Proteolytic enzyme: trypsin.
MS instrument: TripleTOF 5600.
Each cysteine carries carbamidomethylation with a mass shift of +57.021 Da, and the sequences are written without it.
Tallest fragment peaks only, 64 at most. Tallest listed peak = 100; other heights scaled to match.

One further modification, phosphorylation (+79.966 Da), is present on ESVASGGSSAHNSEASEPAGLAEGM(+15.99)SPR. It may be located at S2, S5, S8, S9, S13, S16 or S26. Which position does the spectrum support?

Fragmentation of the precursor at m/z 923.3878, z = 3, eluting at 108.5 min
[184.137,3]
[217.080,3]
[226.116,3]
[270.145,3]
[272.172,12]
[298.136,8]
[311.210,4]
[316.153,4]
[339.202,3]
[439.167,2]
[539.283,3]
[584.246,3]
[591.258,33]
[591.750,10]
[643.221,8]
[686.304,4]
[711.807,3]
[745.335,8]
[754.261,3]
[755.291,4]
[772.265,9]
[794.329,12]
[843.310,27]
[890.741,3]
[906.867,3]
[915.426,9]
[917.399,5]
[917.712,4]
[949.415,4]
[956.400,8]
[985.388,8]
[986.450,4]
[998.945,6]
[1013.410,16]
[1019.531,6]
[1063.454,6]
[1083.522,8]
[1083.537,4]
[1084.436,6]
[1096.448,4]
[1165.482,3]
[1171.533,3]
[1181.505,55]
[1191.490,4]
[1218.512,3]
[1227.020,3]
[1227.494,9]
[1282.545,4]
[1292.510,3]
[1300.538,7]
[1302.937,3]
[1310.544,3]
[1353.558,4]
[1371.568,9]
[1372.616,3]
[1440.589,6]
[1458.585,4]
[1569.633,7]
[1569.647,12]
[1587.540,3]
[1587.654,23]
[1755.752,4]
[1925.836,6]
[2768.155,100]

Site = S26; peptide = ESVASGGSSAHNSEASEPAGLAEGM(+15.99)S(+79.97)PR. Judged by y11^2+ at 591.258, y7 at 843.310 and y11 at 1181.505, the fit is to S26 and not to S16. A fit to y11^2+ at 591.258, y7 at 843.310 and y11 at 1181.505 is obtained with S26 and not with S13. Localization to S26 is in line with y11^2+ at 591.258, y7 at 843.310 and y11 at 1181.505; localization to S9 is not.

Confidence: 99%
Peak assignments:
2768.155: p
1181.505: y11
591.258: y11^2+
843.310: y7
1587.654: b17
1013.410: y9
272.172: y2
794.329: b17^2+
1569.647: b17-18
1371.568: b15
772.265: y6
915.426: y9-98
1083.522: y11-98
643.221: y5
745.335: y7-98
956.400: y8
298.136: b3-18
1300.538: b14
1925.836: b21
1084.436: y10
998.945: b22^2+
1063.454: b23^2+
1440.589: b16-18
917.399: p-18^3+
1755.752: b19
917.712: p-17^3+
1191.490: y24^2+
1282.545: b14-18
316.153: b3
1458.585: b16
1353.558: b15-18
686.304: b15^2+
949.415: y9-64
906.867: b20^2+
217.080: b2
226.116: internal PAG
539.283: internal PAGLAE
1227.020: y25^2+
890.741: p-98^3+
1310.544: y12
339.202: internal PAGL
754.261: y6-18
1165.482: b25^2+
1218.512: y25-17^2+
1292.510: y12-18
439.167: y3